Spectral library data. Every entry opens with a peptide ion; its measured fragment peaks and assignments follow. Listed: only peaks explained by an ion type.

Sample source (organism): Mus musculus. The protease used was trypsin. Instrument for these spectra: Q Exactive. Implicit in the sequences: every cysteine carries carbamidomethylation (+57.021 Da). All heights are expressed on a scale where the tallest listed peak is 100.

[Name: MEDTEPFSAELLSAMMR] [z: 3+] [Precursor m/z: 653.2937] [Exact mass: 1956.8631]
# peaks
(102.056 34%) <Imm-E>
(104.053 43%) <Imm-M>
(112.087 4%) <Imm-R-NH3>
(120.081 55%) <Imm-F>
(131.081 12%) <internal SA-CO>
(158.092 10%) <y1-NH3>
(159.077 17%) <internal SA>
(173.092 4%) <internal AE-CO>
(173.128 3%) <internal LS-CO>
(175.119 54%) <y1>
(199.072 3%) <internal DT-H2O>
(201.087 18%) <internal AE>
(201.123 4%) <internal LS>
(217.081 5%) <internal DT>
(217.133 27%) <internal PF-CO>
(231.099 3%) <internal TE>
(233.095 16%) <a2>
(245.128 14%) <internal PF>
(261.090 18%) <b2>
(288.118 10%) <internal SAE>
(289.134 20%) <y2-NH3>
(290.117 10%) <internal SAM>
(306.159 12%) <y2>
(314.148 23%) <internal PFS-H2O>
(332.159 12%) <internal PFS>
(376.116 11%) <b3>
(420.172 4%) <y3-NH3>
(437.201 18%) <y3>
(459.149 7%) <b4-H2O>
(477.165 10%) <b4>
(508.239 28%) <y4>
(532.240 17%) <internal PFSAE>
(588.199 9%) <b5-H2O>
(595.269 100%) <y5>
(606.208 15%) <b5>
(708.353 68%) <y6>
(821.439 25%) <y7>
(919.349 7%) <b8-H2O>
(950.483 18%) <y8>
(1021.507 10%) <y9>
Confidence: 99%

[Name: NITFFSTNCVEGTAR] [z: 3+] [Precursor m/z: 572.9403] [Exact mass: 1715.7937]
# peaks
(102.055 5%) <Imm-E>
(112.087 5%) <Imm-R-NH3>
(120.081 64%) <Imm-F>
(133.043 19%) <Imm-C(cam)>
(158.092 9%) <y1-NH3>
(173.092 4%) <internal TA>
(175.119 31%) <y1>
(200.139 100%) <a2>
(211.107 4%) <b2-NH3>
(216.098 6%) <internal TN>
(221.128 41%) <internal TF-CO>
(228.134 28%) <b2>
(246.156 7%) <y2>
(249.124 26%) <internal TF>
(267.148 7%) <internal FF-CO>
(295.143 6%) <internal FF>
(311.171 24%) <b3-H2O>
(329.182 9%) <b3>
(330.180 4%) <y3-NH3>
(387.198 4%) <y4-NH3>
(396.190 4%) <internal TFF>
(404.225 48%) <y4>
(458.240 7%) <b4-H2O>
(515.257 13%) <y5-H2O>
(516.246 5%) <y5-NH3>
(533.268 76%) <y5>
(632.337 30%) <y6>
(792.364 13%) <y7>
(906.409 6%) <y8>
(1007.455 6%) <y9>
(1094.487 7%) <y10>
(1241.558 5%) <y11>
Confidence: 99%